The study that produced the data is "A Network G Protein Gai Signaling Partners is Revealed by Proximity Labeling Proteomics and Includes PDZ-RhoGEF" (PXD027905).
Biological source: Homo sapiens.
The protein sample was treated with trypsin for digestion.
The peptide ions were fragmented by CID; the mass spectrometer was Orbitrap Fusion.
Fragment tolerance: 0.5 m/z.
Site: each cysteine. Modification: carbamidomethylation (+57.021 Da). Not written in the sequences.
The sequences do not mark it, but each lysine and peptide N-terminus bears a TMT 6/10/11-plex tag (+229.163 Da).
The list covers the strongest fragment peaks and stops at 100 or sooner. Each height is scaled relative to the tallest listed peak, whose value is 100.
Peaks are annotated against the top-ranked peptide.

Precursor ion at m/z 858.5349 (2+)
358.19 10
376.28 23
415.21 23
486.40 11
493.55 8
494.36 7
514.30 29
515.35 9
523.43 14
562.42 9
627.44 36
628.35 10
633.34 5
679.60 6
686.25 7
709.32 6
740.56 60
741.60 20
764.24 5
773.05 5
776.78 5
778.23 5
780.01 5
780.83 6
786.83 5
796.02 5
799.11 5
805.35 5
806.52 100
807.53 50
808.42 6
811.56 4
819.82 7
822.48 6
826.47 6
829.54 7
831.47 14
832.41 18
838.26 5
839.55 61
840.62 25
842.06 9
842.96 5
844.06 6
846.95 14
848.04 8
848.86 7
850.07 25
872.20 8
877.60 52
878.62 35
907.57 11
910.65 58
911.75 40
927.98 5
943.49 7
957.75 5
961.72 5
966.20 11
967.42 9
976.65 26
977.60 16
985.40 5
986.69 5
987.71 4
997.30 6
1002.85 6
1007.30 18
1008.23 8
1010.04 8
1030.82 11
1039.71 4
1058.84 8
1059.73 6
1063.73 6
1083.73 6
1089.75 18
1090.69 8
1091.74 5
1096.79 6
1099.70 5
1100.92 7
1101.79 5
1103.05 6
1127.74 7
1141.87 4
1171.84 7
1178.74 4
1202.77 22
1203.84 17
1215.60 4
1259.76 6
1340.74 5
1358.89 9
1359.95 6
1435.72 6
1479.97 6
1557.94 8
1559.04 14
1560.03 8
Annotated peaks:
376.28,y1
523.43,y2
709.32,y3
806.52,y4
877.60,y5
976.65,y6
1089.75,y7
1202.77,y8
1358.89,y10
358.19,b1
415.21,b2
514.30,b3
627.44,b4
740.56,b5
839.55,b6
910.65,b7
1340.74,b10
822.48,b6-NH3
486.40,a3
811.56,a6
515.35,b3 M+1
628.35,b4 M+1
741.60,b5 M+1
807.53,y4 M+1
840.62,b6 M+1
878.62,y5 M+1
911.75,b7 M+1
977.60,y6 M+1
1090.69,y7 M+1
1203.84,y8 M+1
1359.95,y10 M+1
Proposed peptide: QGVLLVAPWFK (prob. 0.99)
Elemental formula: C79[13C]8H136N16[15N]2O17
Monoisotopic mass: 1715.0540 Da
Explained intensity: 62%
Neutral mass: 1715.055 Da
Residues whose order the peaks leave open: none